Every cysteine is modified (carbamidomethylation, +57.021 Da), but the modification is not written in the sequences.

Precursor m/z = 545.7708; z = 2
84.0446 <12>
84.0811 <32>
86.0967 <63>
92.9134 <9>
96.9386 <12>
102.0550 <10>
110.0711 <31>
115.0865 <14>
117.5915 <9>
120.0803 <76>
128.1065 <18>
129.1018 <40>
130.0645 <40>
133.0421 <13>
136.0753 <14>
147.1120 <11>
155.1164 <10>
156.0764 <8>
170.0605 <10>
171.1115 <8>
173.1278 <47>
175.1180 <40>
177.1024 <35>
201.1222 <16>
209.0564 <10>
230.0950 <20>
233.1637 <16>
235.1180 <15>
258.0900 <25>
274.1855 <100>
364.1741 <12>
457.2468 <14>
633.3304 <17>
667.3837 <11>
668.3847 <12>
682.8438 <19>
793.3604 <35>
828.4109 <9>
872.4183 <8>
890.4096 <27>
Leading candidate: VTPCMLDVR
How sure: secure, 99%
Modified residues: only the fixed ones
Chemical formula: C45H79N13O14S2
Calculated mass: 1089.5311 Da
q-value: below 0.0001
Protein match: Saccharopine dehydrogenase (NITMOv2_4412, A0A0K2GJI1)
Measured neutral mass: 1089.527 Da
Annotated peaks:
mz,ion
175.1180,y1 +R
274.1855,y2 +V
633.3304,y5 +MLD
793.3604,y6 +C
890.4096,y7 +P
201.1222,b2 +VT
872.4183,y7-H2O
173.1278,a2
86.0967,immonium L/I
133.0421,immonium C(cam)

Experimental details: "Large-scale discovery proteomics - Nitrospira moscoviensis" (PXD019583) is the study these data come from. In terms of species, the sample is from Nitrospira moscoviensis. Conditions of this sample: run type: fraction series; strain: M-1; genome: NZ_CP011801.1; material: cells; medium: NOB mineral salts medium with nitrite; setting: membrane bioreactor, steady state; extract: soluble protein fraction, high pH reversed-phase fractionated; fraction: high pH fraction 8. Cleaved with trypsin. MS used: Q Exactive.